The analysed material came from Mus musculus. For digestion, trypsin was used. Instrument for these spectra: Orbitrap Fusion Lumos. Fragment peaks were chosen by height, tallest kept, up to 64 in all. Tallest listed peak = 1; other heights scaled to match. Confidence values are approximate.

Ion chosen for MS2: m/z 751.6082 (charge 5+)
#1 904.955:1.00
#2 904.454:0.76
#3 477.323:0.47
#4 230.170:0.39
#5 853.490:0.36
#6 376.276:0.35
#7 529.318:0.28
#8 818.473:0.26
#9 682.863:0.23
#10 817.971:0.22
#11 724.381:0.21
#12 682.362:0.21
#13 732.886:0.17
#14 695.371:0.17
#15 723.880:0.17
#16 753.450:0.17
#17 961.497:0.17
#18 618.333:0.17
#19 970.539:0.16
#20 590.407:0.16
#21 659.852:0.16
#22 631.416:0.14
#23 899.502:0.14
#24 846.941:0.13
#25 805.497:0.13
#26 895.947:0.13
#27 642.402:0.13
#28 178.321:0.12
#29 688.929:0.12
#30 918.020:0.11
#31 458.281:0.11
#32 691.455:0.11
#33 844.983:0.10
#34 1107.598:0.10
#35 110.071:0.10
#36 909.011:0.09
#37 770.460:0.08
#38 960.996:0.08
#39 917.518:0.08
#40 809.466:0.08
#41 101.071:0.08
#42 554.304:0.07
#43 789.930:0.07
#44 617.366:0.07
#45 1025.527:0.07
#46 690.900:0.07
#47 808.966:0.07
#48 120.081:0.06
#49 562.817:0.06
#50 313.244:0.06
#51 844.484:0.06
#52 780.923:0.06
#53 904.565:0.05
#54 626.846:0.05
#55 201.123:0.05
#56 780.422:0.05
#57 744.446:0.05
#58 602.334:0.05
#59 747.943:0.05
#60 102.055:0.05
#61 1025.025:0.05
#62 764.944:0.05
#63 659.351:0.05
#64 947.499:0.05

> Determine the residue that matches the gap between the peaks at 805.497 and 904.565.
Gap of 99.068 observed, consistent with residue mass 99.068 for valine (V).

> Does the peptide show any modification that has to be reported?
Yes. Present: a TMT 6/10/11-plex tag on the N-terminus, succinylation on K1, a TMT 6/10/11-plex tag on K20 and a TMT 6/10/11-plex tag on K26.

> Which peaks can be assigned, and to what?
101.071 Imm-Q; 102.055 Imm-E; 110.071 Imm-H; 230.170 whole tag; 376.276 y1; 458.281 b1; 477.323 y2; 529.318 b2; 554.304 b7++; 590.407 y3; 602.334 int. EDK[TMT6plex]; 618.333 b8++; 631.416 y7++; 642.402 b3; 682.362 b9++; 682.863 b9++ isotope; 688.929 y8++; 691.455 y4; 723.880 b10-H2O++; 724.381 b10-H2O++ isotope; 732.886 b10++; 744.446 y9-H2O++; 753.450 y9++; 770.460 b4; 780.422 b11-H2O++; 780.923 b11-H2O++ isotope; 805.497 y5; 808.966 y10-H2O++; 809.466 y10-NH3++; 817.971 y10++; 818.473 y10++ isotope; 844.484 y11-H2O++; 844.983 y11-NH3++; 846.941 b12++; 853.490 y11++; 895.947 b13-NH3++; 899.502 b5; 904.454 b13++; 904.565 y6; 904.955 b13++ isotope; 909.011 y12-NH3++; 917.518 y12++; 918.020 y12++ isotope; 960.996 b14++; 961.497 b14++ isotope; 970.539 b6; 1025.025 b15++; 1025.527 b15++ isotope; 1107.598 b7

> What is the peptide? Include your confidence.
- [TMT6plex]-K[Succinyl]ALQEAHQQTLDDLQAEEDK[TMT6plex]VNTLTK[TMT6plex] 90%

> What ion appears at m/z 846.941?
Identity of m/z 846.941: b12++ - the first 12 residues (KALQEAHQQTLD), charge 2+.

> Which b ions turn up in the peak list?
b1, b2, b3, b4, b5, b6, b7, b8, b9, b10, b12, b13, b14 and b15.

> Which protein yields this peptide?
Myosin-2 (Myh2, G3UW82), residues 1004 to 1029 (not unique: other genes encoding it, 3).

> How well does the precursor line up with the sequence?
Compared with the calculated m/z (751.6081), the error amounts to +0.1 ppm.